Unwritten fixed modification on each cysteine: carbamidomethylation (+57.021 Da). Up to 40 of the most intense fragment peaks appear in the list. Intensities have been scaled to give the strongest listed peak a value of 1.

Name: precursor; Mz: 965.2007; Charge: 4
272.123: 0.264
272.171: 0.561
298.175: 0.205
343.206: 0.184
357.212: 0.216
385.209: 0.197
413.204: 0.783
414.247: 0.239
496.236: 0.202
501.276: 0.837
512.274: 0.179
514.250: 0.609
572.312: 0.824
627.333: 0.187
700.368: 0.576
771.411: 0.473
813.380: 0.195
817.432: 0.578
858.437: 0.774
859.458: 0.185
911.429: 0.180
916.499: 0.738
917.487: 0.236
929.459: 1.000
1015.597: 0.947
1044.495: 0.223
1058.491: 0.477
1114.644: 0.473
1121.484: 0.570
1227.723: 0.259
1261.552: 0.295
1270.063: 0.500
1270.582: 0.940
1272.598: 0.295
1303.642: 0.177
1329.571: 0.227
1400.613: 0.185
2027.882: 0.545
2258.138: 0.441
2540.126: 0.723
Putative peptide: NGVLEITNSFPFPTVDVSNSDSHQNNDASAQASAAPR, probable
Modified residues: none
Theoretical neutral mass: 3856.7889 Da
Error: -3.9 ppm
Intensity explained: 50%
Taxon: Verticillium dahliae
What each peak is:
501.276	y5
572.312	y6
413.204	int. PTVD
858.437	y9
514.250	y11-NH3++
700.368	y7
1121.484	y22++
272.171	y2
2027.882	y20
1270.063	y25++
771.411	y8
1272.598	y13
1261.552	y25-NH3++
414.247	y4
1044.495	y11
298.175	int. PTV
496.236	b5-NH3
343.206	y3
911.429	b9-NH3

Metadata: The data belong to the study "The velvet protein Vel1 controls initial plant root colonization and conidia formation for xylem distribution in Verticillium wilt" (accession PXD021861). Organism(s): Verticillium dahliae JR2. Sample details: strain: JR2; material: mycelium; medium: potato dextrose medium; time: 72 h growth; extract: GFP-Trap affinity pull-down. Protease used: trypsin. The spectra were recorded on Q Exactive HF. Where isotope peaks gave a fragment's charge, it was converted to its singly charged m/z.